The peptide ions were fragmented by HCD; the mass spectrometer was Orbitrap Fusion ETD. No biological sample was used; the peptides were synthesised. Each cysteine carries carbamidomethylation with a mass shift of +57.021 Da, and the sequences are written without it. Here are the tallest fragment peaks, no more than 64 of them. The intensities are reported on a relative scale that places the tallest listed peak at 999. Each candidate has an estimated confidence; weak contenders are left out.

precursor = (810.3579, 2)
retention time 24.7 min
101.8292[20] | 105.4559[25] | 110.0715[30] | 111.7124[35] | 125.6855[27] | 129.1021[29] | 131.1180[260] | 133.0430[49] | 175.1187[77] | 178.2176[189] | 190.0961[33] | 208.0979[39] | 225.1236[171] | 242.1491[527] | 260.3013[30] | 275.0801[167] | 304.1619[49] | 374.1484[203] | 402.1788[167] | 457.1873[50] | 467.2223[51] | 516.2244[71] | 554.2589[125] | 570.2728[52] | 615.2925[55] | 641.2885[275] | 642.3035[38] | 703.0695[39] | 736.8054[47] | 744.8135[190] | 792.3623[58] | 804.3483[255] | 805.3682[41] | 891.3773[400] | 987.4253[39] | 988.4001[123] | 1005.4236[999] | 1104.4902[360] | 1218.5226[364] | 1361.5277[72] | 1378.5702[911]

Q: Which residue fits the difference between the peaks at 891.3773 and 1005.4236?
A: The peaks are 114.0463 apart, matching asparagine (N) with residue mass 114.0429.

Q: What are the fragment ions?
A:
- y1 +R, 175.1187
- y2 +E, 304.1619
- y3 +Y, 467.2223
- y4 +S, 554.2589
- y5 +S, 641.2885
- y6 +Y, 804.3483
- y7 +S, 891.3773
- y8 +N, 1005.4236
- y9 +V, 1104.4902
- y10 +N, 1218.5226
- y11 +C, 1378.5702
- b2 +LQ, 242.1491
- b3 +C, 402.1788
- b4 +N, 516.2244
- b5 +V, 615.2925
- y8-H2O, 987.4253
- y8-NH3, 988.4001
- y11-NH3, 1361.5277
- y12-H2O^2+, 744.8135
- b2-NH3, 225.1236
- int(CN), 275.0801
- int(CNV), 374.1484
- imm(C(cam)), 133.0430

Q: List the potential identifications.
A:
- LQCNVNSYSSYER | almost certain

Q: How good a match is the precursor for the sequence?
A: We calculate m/z 810.3596, so the error is -2.1 ppm.